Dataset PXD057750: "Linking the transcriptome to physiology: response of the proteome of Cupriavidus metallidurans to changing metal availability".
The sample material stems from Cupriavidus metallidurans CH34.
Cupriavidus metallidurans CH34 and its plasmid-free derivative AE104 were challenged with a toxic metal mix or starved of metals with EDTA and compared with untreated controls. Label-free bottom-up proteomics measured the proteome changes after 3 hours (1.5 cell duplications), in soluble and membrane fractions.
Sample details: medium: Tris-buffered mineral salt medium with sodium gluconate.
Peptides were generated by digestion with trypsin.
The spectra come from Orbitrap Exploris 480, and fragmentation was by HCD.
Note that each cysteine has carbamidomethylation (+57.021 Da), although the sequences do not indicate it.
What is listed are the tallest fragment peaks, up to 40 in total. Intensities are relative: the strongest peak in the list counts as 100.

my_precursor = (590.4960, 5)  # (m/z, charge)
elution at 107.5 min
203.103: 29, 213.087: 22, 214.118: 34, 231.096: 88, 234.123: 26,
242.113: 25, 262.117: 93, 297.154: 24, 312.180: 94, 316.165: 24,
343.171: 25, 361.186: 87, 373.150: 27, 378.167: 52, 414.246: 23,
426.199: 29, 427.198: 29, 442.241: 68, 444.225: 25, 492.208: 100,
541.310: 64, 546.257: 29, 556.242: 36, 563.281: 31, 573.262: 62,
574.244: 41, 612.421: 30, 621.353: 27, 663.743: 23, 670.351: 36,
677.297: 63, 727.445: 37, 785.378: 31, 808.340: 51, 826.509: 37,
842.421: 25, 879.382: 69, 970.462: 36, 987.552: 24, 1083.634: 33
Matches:
1. DRAVVEDGQIVIRPMNYLAMSYDHR (confidence 90%)
Modifications: none
Share of listed intensity explained: 35%
Protein match: Dihydrolipoyllysine-residue succinyltransferase component of 2-oxoglutarate dehydrogenase complex (sucB, Q1LLP8)
Neutral mass: 2947.444 Da
What each peak is: 312.180 -> y2 | 879.382 -> y7 | 442.241 -> b4 | 541.310 -> b5 | 677.297 -> y5 | 808.340 -> y6 | 670.351 -> b6 | 970.462 -> b9 | 785.378 -> b7 | 427.198 -> y3 | 343.171 -> b3 | 414.246 -> a4